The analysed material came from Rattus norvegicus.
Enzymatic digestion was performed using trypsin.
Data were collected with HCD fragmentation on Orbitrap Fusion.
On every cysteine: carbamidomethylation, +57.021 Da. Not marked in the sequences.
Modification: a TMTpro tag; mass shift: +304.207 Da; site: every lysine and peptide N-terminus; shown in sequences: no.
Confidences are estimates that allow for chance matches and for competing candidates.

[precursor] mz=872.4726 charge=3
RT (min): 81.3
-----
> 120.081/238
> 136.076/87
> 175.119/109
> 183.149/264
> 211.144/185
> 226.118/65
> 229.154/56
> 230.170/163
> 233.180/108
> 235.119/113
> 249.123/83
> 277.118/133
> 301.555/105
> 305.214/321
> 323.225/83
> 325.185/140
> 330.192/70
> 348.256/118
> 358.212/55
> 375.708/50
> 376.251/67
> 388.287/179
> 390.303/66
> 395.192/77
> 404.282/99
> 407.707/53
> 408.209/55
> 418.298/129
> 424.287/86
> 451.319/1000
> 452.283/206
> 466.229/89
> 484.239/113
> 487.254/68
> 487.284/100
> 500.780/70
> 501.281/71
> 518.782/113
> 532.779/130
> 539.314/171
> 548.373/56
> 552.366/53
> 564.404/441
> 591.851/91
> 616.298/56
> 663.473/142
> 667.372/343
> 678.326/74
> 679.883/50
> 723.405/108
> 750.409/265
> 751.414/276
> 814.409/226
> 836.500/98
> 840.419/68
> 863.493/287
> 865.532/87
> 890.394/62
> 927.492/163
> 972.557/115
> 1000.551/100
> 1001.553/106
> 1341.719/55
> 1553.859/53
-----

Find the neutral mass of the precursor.
2614.396 Da = 3 × (m/z − 1.00728).

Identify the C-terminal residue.
K = lysine.

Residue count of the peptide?
17 amino acid residues.

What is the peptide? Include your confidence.
FSQM(+15.99)LHPIFEEASDVIK [very strong]

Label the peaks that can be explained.
- 120.081: imm F
- 305.214: whole tag
- 358.212: int. PIF
- 424.287: a(1)
- 451.319: y(1)
- 452.283: b(1)
- 487.254: int. PIFE
- 532.779: b(6)^2
- 539.314: b(2)
- 564.404: y(2)
- 616.298: int. PIFEE
- 663.473: y(3)
- 667.372: b(3)
- 750.409: b(4)-CH4SO
- 814.409: b(4)
- 840.419: b(11)^2
- 863.493: b(5)-CH4SO
- 865.532: y(5)
- 927.492: b(5)
- 1000.551: b(6)-CH4SO
- 1001.553: b(6)-CH4SO M+1
- 1341.719: y(9)

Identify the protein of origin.
Endoplasmic reticulum resident protein 44 (Erp44, A6KJF6), residues 60 to 76.

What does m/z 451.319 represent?
Peak m/z 451.319 -> y(1): the last residue (K), charge 1+.